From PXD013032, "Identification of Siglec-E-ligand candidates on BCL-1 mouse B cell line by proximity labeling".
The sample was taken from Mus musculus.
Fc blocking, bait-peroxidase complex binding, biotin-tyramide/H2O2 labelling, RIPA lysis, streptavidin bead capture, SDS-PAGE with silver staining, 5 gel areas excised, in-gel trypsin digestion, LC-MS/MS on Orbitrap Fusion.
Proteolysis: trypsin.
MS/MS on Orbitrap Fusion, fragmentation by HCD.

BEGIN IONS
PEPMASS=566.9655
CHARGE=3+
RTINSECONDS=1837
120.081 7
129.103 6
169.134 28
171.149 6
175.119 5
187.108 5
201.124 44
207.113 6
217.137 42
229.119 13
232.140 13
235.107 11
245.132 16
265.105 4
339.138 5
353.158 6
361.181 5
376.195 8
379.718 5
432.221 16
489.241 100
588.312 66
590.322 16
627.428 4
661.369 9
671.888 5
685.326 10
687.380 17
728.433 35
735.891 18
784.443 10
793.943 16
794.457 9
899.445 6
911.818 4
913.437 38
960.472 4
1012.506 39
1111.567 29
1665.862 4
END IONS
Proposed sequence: DLGGDRLADVVVGAEGR
Estimated probability: 99%
Modified residues: none
Elemental formula: C70H119N23O26
Calculated monoisotopic mass: 1697.8697 Da
Precursor error: +2.9 ppm
Intensity explained: 58%
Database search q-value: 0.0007
Organism: Mus musculus
Measured neutral mass: 1697.875 Da
Residues the ladder does not order: D1-L2, G3-D9
Peak annotations: y1 (175.12) | a2 (201.12) | b2 (229.12) | y2 (232.14) | y3 (361.18) | y4 (432.22) | y5 (489.24) | y6 (588.31) | y7 (687.38) | y15++ (735.89) | b9 (913.44) | b10 (1012.51) | b11 (1111.57)